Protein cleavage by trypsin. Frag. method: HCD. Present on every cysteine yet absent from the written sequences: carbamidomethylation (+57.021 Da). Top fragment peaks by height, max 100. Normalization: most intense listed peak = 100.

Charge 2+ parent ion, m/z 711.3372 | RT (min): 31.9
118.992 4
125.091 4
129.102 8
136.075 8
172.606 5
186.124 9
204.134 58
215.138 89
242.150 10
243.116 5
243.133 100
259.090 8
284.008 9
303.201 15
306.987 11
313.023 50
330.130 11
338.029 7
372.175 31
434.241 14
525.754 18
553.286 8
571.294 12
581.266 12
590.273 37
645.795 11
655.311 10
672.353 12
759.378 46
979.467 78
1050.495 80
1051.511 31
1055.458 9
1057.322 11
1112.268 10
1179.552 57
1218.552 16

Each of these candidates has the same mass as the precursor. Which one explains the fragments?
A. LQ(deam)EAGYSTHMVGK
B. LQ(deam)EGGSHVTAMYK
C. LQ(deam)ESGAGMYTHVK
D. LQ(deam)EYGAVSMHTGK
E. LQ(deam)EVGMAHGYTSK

The answer is A.

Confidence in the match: confident, 99%
Annotation: 204.134 is y2+ | 303.201 is y3+ | 434.241 is y4+ | 571.294 is y5+ | 672.353 is y6+ | 759.378 is y7+ | 979.467 is y9+ | 1050.495 is y10+ | 525.754 is y10++ | 1179.552 is y11+ | 590.273 is y11++ | 243.133 is b2+ | 372.175 is b3+ | 1218.552 is b11+ | 129.102 is y1-H2O+ | 186.124 is y2-H2O+ | 655.311 is y6-NH3+ | 581.266 is y11-H2O++ | 645.795 is y12-H2O++ | 215.138 is a2+ | 259.090 is int(Q(deam)E) | 330.130 is int(Q(deam)EA) | 136.075 is Y immonium